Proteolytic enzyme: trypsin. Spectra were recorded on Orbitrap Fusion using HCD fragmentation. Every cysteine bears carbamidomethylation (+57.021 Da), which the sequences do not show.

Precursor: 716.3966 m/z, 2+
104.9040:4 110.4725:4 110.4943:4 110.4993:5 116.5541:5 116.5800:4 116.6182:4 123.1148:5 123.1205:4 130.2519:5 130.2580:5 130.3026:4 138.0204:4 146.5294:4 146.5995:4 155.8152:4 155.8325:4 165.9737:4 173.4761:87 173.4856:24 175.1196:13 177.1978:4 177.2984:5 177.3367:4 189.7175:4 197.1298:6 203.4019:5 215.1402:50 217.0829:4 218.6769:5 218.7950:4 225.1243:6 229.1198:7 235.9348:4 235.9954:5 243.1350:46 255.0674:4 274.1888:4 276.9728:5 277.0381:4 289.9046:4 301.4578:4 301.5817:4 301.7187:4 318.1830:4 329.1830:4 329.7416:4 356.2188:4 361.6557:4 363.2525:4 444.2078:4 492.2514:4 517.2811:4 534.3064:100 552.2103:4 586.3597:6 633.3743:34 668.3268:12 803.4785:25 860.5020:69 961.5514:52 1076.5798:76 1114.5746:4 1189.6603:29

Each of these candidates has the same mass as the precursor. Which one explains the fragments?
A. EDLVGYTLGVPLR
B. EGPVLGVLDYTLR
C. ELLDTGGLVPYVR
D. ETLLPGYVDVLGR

ELLDTGGLVPYVR, labeled C.

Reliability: 99%
Peak annotations: y(1) (175.1196), int VP (197.1298), a(2) (215.1402), int DT (217.0829), b(2)-H2O (225.1243), int LD (229.1198), b(2) (243.1350), y(2) (274.1888), int TGGL (329.1830), b(3) (356.2188), y(4)-NH3 (517.2811), y(4) (534.3064), y(5) (633.3743), b(7)-H2O (668.3268), y(7) (803.4785), y(8) (860.5020), y(9) (961.5514), y(10) (1076.5798), y(11) (1189.6603)